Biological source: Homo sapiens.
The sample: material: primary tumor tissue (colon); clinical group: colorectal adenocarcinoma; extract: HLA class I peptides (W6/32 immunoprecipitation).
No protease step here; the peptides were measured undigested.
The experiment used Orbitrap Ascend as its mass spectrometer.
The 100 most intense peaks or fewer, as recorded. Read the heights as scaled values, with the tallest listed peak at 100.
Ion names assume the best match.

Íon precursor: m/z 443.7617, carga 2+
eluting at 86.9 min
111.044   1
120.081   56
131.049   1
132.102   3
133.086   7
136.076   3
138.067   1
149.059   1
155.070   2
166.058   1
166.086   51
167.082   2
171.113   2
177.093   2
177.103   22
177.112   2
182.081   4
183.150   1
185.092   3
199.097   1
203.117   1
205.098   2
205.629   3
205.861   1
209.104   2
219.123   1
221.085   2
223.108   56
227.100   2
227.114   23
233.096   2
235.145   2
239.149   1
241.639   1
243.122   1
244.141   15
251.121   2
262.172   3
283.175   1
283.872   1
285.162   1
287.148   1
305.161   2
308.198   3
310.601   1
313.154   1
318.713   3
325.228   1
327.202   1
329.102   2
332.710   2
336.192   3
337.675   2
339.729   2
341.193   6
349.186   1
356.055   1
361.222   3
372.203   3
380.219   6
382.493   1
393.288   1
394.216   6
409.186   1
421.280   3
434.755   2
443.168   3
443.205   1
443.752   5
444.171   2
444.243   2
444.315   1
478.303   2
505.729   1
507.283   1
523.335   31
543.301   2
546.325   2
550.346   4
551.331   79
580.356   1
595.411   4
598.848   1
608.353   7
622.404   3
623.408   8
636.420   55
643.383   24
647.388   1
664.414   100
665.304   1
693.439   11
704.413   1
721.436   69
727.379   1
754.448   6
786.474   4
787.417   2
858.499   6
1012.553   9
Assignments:
* 166.09 = y1
* 223.11 = y2
* 336.19 = y3
* 546.33 = y5
* 643.38 = y6
* 244.14 = b2
* 341.19 = b3
* 551.33 = b5
* 664.41 = b6
* 332.71 = b6++
* 721.44 = b7
* 361.22 = b7++
* 205.10 = y2-H2O
* 227.11 = b2-NH3
* 647.39 = b6-NH3
* 704.41 = b7-NH3
* 523.34 = a5
* 636.42 = a6
* 693.44 = a7
* 434.76 = prec-H2O++
* 171.11 = int. LG
* 308.20 = int. PPL
* 421.28 = int. PPLL
* 478.30 = int. PPLLG
* 120.08 = immonium F
Leading candidate: SRPPLLGF, 99%
Mods: none | Chemical formula: C42H67N11O10 | Error: +1.8 ppm | Intensity explained: 75% | Cleavages seen: 5 of 7 | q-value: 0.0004